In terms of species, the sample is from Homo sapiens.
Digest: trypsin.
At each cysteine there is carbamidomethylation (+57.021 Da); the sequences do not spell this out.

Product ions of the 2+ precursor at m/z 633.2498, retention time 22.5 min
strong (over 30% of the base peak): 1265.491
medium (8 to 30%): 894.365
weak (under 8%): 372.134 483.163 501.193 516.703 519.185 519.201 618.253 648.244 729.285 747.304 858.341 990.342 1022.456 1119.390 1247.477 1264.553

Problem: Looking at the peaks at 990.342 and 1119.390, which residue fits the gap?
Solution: Measured gap 129.048 versus residue mass 129.043: a match to glutamate (E).

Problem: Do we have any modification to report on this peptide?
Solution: Yes (phosphorylation on Y1 and phosphorylation on Y6).

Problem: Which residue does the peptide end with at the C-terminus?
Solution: Lysine, i.e. K.

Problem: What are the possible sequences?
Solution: Y[Phospho]KFEVY[Phospho]EK - 99%

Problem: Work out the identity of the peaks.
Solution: 372.134 [b2]; 501.193 [b3-H2O]; 519.185 [y3]; 519.201 [b3]; 618.253 [y4]; 648.244 [b4]; 729.285 [y5-H2O]; 894.365 [y6]; 990.342 [b6]; 1022.456 [y7]; 1119.390 [b7]; 1265.491 [prec]

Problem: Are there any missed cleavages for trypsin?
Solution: 1 skipped, after K2.

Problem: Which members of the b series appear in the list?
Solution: b2, b3, b4, b6 and b7.

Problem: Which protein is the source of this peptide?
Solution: Dihydrofolate reductase (DHFR, P00374), residues 178 to 185.